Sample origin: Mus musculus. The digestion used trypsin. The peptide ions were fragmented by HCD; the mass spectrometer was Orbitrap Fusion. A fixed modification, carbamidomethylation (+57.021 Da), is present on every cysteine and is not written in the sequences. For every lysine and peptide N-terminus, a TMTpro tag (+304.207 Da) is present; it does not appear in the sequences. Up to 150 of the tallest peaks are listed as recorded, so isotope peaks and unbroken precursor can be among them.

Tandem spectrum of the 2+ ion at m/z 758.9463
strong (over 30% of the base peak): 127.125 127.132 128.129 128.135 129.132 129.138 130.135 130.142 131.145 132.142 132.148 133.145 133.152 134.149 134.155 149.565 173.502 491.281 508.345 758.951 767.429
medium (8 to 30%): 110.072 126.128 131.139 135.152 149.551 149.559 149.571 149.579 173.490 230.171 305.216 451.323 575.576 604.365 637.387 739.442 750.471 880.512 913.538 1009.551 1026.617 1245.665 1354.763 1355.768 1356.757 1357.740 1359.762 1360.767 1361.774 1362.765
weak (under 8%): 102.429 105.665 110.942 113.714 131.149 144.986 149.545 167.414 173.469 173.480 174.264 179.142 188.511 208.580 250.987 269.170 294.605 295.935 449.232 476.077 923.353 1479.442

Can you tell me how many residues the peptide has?
The peptide is 8 residues long.

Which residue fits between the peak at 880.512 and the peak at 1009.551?
Observed difference: 129.039. Matching residue: glutamate (E). Residue mass: 129.043.

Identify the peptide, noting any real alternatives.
{"ADLYLEGK": "99%"}

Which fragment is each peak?
126.13: reporter
127.13: reporter
127.13: reporter
128.13: reporter
128.14: reporter
129.13: reporter
129.14: reporter
130.14: reporter
130.14: reporter
131.14: reporter
131.15: reporter
131.15: reporter
132.14: reporter
132.15: reporter
133.15: reporter
133.15: reporter
134.15: reporter
134.16: reporter
135.15: reporter
305.22: tag ion
451.32: y1
491.28: b2
508.35: y2
604.37: b3
637.39: y3
750.47: y4
758.95: precursor++
767.43: b4
880.51: b5
913.54: y5
1009.55: b6
1026.62: y6

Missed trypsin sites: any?
The peptide contains none.

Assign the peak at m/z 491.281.
That peak, m/z 491.281, is b2: the first 2 residues (AD), charge 1+.

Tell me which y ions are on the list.
y1, y2, y3, y4, y5 and y6.